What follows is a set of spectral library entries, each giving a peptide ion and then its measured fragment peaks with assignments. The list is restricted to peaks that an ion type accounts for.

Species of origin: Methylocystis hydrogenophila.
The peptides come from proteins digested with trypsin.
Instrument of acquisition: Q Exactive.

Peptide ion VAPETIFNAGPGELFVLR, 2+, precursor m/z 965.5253
175.12 , 18 = y1
199.11 , 15 = int PE-CO
227.10 , 37 = int PE
288.20 , 13 = y2
310.14 , 34 = int PET-H2O
328.15 , 44 = int PET
387.27 , 9 = y3
441.23 , 17 = int PETI
480.25 , 9 = b5-H2O
534.34 , 11 = y4
588.31 , 9 = int PETIF
593.33 , 13 = b6-H2O
647.42 , 12 = y5
702.35 , 9 = int PETIFN
871.47 , 10 = y16-H2O^2
871.97 , 19 = y16-NH3^2
880.47 , 30 = y16^2
930.54 , 44 = y8
987.56 , 100 = y9
1058.60 , 54 = y10
1172.65 , 63 = y11
1319.71 , 99 = y12
1432.79 , 22 = y13
1533.85 , 20 = y14
Chance of being right: 0.99

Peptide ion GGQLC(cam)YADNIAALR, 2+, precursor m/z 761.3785
115.05 , 17 = b2
175.12 , 30 = y1
207.11 , 73 = int YA-CO
235.11 , 46 = int YA
243.11 , 94 = b3
356.19 , 22 = b4
359.24 , 20 = y3
430.28 , 27 = y4
657.41 , 32 = y6
772.43 , 34 = y7
843.47 , 65 = y8
1166.56 , 100 = y10
1279.65 , 33 = y11
Chance of being right: 0.99

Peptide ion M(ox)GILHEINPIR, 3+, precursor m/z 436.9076
102.06 , 26 = imm(E)
110.07 , 51 = imm(H)
175.12 , 45 = y1
193.13 , 23 = y3^2
228.13 , 14 = int IN
251.15 , 16 = int LH
385.26 , 100 = y3
415.58 , 34 = parent-CH4SO^3
431.24 , 17 = b4
439.75 , 28 = y7^2
496.29 , 16 = y8^2
499.30 , 71 = y4
504.29 , 13 = b5-CH4SO
581.34 , 16 = y10^2
612.38 , 38 = y5
633.34 , 12 = b6-CH4SO
741.43 , 31 = y6
Chance of being right: 0.99